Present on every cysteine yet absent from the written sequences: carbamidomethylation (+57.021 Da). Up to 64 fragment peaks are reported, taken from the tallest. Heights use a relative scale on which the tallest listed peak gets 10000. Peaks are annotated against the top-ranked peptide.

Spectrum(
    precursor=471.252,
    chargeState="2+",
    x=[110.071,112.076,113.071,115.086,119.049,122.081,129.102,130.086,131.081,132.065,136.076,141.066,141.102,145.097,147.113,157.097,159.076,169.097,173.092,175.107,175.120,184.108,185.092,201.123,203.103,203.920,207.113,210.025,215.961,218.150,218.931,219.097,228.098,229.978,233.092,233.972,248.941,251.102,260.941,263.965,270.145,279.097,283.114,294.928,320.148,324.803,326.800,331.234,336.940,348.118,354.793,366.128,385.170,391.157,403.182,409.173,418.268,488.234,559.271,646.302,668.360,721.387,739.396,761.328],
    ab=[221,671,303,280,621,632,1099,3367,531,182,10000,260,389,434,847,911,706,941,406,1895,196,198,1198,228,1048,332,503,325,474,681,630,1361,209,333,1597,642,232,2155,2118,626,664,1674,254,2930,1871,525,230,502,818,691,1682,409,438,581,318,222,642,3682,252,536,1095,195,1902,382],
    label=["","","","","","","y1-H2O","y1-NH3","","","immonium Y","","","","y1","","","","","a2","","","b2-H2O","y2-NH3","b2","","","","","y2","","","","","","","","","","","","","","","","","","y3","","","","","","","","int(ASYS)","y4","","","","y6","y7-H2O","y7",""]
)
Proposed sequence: TTASYSLAK
Estimated confidence: confident
Chemical formula: C41H68N10O15
Protein match: N-acetyltransferase domain-containing protein (Synpcc7942_0055, Q31S82)
Species: Synechococcus elongatus
Measured neutral mass: 940.489 Da
Order not shown by the fragments: S4-Y5

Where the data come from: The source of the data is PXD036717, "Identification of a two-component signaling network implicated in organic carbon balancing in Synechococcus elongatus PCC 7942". The specimen is from Synechococcus elongatus PCC 7942 = FACHB-805. The study looks for two-component signaling proteins in Synechococcus elongatus PCC 7942 that may sense sugar or energy status, using a strain engineered to export sucrose (CscB-SPS). Proximity labeling with APEX2 fused to RpaA, CikB, ManS or NblS mapped the protein interactors of each factor against the parent strain without the fusion. The runs here are combined search outputs for each bait-versus-control comparison. Recorded for this sample: strain: PCC 7942; material: cells; genotype: sucrose export strain (CscB-SPS); extract: streptavidin-enriched biotinylated proteins; comparison: ManS-APEX2 bait versus parent strain without fusion. The digesting enzyme was trypsin. Data acquired on Q Exactive. Processing: isotope clusters collapsed and converted to charge 1; other peaks left as measured.